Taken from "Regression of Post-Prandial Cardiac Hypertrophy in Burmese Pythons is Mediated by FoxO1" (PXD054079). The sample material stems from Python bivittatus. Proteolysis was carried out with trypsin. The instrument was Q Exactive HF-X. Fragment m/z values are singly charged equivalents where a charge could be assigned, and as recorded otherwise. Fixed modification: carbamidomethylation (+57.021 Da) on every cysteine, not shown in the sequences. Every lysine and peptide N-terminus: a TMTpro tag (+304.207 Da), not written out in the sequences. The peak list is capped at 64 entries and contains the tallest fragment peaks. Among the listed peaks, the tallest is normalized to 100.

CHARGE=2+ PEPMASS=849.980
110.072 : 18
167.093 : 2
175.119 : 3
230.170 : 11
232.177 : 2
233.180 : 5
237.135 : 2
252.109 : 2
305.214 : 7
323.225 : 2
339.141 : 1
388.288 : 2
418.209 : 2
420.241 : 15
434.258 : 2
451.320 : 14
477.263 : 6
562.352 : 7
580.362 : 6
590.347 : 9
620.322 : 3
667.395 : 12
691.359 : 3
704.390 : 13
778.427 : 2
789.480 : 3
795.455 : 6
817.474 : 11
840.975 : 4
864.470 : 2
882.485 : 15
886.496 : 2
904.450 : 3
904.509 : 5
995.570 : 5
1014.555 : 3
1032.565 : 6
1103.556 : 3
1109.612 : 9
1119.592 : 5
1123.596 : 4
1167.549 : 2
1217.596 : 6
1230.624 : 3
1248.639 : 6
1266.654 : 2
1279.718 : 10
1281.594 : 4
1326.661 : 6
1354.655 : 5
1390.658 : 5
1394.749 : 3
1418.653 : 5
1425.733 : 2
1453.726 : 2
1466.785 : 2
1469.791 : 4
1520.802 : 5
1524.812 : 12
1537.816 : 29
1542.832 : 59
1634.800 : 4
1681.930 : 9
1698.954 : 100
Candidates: {"N[+0.9840]GINLSQSEK": "99%"}
PTMs: deamidation on N1
Formula: C60[13C]14H125N15[15N]4O25
Calculated monoisotopic mass: 1697.9445 Da
Intensity explained: 55%
Taxon: Python bivittatus
Precursor neutral mass: 1697.945 Da
Order not fixed by the main ion series: none
Peaks accounted for:
mz,ion
305.214,intact tag
420.241,b1
451.320,y1
477.263,b2
562.352,a3
580.362,y2
590.347,b3
667.395,y3
704.390,b4
778.427,y4-NH3
789.480,a5
795.455,y4
817.474,b5
840.975,precursor-H2O++
864.470,y5-H2O
882.485,y5
886.496,b6-H2O
904.509,b6
995.570,y6
1014.555,b7-H2O
1032.565,b7
1109.612,y7
1119.592,b8
1230.624,b9-H2O
1248.639,b9
1279.718,y9
1698.954,precursor